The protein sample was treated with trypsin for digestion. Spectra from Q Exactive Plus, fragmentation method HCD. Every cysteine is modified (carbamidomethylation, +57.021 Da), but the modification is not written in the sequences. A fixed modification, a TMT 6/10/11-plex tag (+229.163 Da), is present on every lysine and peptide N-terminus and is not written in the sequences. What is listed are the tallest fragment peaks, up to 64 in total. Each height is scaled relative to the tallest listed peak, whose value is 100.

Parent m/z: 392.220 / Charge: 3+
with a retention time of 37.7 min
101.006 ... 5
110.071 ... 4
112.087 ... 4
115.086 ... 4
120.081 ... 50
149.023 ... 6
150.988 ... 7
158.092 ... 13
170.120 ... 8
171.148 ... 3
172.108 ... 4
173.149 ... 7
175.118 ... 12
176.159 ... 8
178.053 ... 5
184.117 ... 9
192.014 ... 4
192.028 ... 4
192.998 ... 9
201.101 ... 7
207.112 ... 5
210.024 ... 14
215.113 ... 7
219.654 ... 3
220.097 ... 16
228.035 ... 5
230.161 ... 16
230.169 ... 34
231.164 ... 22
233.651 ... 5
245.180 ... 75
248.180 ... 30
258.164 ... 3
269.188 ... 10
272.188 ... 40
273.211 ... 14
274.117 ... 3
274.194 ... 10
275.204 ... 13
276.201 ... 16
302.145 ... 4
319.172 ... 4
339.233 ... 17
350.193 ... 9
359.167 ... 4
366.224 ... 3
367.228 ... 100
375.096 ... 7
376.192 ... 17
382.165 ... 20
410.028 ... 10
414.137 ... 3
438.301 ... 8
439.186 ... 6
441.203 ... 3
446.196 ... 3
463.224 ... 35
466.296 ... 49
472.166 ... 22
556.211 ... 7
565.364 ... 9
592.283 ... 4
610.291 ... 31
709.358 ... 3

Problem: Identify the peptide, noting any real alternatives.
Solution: HVVFSGSGR
Conf.: 99%

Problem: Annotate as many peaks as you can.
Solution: 110.071 H immonium, 112.087 R-NH3 immonium, 120.081 F immonium, 158.092 y1-NH3+, 175.118 y1+, 184.117 b1++, 215.113 y2-NH3+, 230.169 cleaved tag, 233.651 b2++, 302.145 y3-NH3+, 319.172 y3+, 339.233 a1+, 359.167 y4-NH3+, 367.228 b1+, 376.192 y4+, 438.301 a2+, 446.196 y5-NH3+, 463.224 y5+, 466.296 b2+, 565.364 b3+, 592.283 y6-H2O+, 610.291 y6+, 709.358 y7+

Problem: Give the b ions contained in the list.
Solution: b1, b2 and b3.

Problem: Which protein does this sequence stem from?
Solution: Ribonuclease P protein subunit p25-like protein (Rpp25l, Q99JH1), residues 54 to 62.

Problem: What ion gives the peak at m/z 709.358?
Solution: The ion y7+ gives the peak at m/z 709.358; it corresponds to the last 7 residues (VFSGSGR), charge 1+.

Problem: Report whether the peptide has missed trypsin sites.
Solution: No missed sites.